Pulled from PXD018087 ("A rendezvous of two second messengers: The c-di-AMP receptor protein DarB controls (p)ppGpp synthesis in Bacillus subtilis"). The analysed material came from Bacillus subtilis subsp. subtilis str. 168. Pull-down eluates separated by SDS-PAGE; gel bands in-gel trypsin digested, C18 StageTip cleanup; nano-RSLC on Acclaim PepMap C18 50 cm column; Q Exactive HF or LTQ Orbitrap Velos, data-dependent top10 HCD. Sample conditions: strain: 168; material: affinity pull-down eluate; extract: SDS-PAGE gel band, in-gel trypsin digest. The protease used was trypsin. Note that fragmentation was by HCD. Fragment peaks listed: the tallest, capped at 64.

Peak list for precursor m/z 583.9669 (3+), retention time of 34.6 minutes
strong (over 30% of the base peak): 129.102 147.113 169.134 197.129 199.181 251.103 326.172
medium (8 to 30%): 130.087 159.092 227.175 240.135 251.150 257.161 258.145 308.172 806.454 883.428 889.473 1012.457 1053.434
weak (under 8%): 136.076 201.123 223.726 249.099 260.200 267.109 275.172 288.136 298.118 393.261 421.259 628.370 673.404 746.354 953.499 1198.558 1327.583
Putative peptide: LIPVEWEHES(fo)QVQK (85%)
Modifications: formylation on S10 | Precursor mass error: +3.2 ppm | Organism: Bacillus subtilis | Measured neutral mass: 1748.879 Da | Order taken from the database: P3-V4, E9-V12
Fragment assignments: y1 = 147.113, y2 = 275.172, y6 = 746.354, y7 = 883.428, y8 = 1012.457, y9 = 1198.558, y10 = 1327.583, b2 = 227.175, y1-18 = 129.102, y1-17 = 130.087, y2-18 = 257.161, y2-17 = 258.145, a2 = 199.181, int. PVE = 326.172, immonium W = 159.092